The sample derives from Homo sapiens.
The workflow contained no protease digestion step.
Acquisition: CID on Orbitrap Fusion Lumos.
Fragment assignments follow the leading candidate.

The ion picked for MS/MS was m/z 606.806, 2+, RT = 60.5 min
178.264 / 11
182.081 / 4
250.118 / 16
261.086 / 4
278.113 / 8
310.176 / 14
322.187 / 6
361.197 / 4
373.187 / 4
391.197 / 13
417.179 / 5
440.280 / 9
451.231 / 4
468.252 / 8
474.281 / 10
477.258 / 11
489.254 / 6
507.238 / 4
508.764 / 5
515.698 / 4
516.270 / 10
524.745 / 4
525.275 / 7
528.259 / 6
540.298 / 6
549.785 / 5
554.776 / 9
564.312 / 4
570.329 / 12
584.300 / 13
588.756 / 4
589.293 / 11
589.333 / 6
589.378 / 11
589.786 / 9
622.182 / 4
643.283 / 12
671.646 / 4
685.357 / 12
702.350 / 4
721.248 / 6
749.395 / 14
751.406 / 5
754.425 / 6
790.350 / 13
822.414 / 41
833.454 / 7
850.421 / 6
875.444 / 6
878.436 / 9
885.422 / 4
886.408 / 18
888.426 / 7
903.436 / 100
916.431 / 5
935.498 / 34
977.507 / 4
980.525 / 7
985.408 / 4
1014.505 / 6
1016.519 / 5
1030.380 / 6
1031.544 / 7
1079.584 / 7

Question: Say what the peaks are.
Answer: y1 182.081, y2 310.176, y4 570.329, y5 685.357, y6 822.414, y7 935.498, y7 2+ 468.252, y8 2+ 549.785, b2 278.113, b3 391.197, b4 528.259, b5 643.283, b6 790.350, b7 903.436, b8 2+ 516.270, b2-NH3 261.086, b3-H2O 373.187, b7-H2O 885.422, b7-NH3 886.408, b8-NH3 1014.505, a2 250.118, a7 875.444

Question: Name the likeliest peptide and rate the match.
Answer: NYLHDFLKY
Confidence in the match: 99%

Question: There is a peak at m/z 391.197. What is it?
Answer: What appears at m/z 391.197 is b3, namely the first 3 residues (NYL), charge 1+.